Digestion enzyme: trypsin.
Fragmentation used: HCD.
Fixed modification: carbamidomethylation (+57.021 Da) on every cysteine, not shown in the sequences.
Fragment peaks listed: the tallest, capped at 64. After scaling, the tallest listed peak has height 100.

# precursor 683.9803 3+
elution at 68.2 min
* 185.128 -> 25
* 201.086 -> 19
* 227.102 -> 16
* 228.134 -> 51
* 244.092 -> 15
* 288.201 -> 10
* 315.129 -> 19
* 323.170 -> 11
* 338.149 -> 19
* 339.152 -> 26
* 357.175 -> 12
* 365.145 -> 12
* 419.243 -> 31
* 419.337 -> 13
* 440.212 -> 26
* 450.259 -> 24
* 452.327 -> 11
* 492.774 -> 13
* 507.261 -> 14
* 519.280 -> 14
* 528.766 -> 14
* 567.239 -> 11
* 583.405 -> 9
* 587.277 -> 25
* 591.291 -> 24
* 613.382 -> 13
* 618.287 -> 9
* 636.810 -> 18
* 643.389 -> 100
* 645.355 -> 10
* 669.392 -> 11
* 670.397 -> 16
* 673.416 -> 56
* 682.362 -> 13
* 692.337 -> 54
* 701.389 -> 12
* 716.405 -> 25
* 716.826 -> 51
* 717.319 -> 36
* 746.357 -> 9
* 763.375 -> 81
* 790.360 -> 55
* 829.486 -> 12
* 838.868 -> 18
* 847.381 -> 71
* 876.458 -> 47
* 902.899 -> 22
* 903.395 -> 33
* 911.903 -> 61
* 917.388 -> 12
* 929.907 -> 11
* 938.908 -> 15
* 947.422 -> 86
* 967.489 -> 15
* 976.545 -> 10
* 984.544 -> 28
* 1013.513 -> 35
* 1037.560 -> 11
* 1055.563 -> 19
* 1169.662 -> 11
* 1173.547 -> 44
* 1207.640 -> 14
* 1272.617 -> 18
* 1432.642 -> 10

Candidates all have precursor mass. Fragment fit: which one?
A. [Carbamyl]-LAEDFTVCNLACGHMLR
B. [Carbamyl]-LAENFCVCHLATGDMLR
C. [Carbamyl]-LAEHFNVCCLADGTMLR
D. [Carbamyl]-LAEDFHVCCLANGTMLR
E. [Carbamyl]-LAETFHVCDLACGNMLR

(B)

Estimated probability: 99%
Peak identities:
y2 288.201
y3 419.243
y5 591.291
y6 692.337
y7 763.375
y8 876.458
y9 1013.513
y9++ 507.261
y10 1173.547
y10++ 587.277
y11 1272.617
y11++ 636.810
y12 1432.642
y12++ 716.826
y13++ 790.360
y14++ 847.381
y15++ 911.903
y16++ 947.422
b2 228.134
b3 357.175
b5 618.287
y14-NH3++ 838.868
y15-H2O++ 902.899
y15-NH3++ 903.395
y16-NH3++ 938.908
int LA 185.128
int AE 201.086
int EN 244.092
int AEN 315.129